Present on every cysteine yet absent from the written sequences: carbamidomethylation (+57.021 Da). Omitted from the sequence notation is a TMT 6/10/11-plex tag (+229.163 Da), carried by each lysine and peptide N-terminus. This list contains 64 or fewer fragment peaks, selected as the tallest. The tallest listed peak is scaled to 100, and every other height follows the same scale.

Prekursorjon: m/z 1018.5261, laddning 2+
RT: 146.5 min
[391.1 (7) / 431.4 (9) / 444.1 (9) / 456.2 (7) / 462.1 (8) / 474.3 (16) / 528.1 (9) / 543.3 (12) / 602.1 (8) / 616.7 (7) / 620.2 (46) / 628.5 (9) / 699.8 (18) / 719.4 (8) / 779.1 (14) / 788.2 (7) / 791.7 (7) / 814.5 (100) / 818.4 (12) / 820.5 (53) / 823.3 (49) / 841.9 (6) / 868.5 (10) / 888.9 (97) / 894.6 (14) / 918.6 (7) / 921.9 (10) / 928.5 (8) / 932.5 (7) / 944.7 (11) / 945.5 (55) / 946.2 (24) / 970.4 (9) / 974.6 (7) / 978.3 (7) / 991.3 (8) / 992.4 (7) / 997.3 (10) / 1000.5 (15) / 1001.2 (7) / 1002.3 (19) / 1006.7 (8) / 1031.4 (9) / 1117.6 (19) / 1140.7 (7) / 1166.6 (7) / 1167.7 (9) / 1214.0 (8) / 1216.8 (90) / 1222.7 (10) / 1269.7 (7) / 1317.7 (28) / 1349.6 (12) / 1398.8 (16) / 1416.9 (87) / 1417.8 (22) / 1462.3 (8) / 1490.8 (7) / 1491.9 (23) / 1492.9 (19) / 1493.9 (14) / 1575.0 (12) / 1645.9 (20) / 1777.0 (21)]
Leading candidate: VDALGESTDVTVGTAMLQ
How sure: 99%
Lower-ranked matches: nothing close
Modifications: only the fixed ones | Theoretical neutral mass: 2035.0346 Da | Share of listed intensity explained: 47% | Protein match: Nucleolar protein 58 (PAPYR_4660, A0ABQ8URK7) | Protein positions: 366-383 | Cleavage: one end was not made by the enzyme
Interpreted peaks: 391.1 y3 | 444.1 b2 or y4-H2O | 462.1 y4 | 620.2 y6 | 628.5 b4 | 719.4 y7 | 814.5 b6 | 820.5 y8 | 974.6 a8 | 1117.6 b9 | 1216.8 b10 | 1222.7 y12 | 1317.7 b11 | 1398.8 b12-H2O | 1416.9 b12 | 1417.8 b12 13C | 1575.0 b14 | 1645.9 b15 | 1777.0 b16

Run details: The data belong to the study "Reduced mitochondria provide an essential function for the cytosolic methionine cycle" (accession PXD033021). The sample was prepared from Paratrimastix pyriformis. The proteins underwent trypsin digestion. How were the spectra acquired? On Orbitrap Fusion, using CID. The fragment scans are low resolution (about ±0.5 m/z).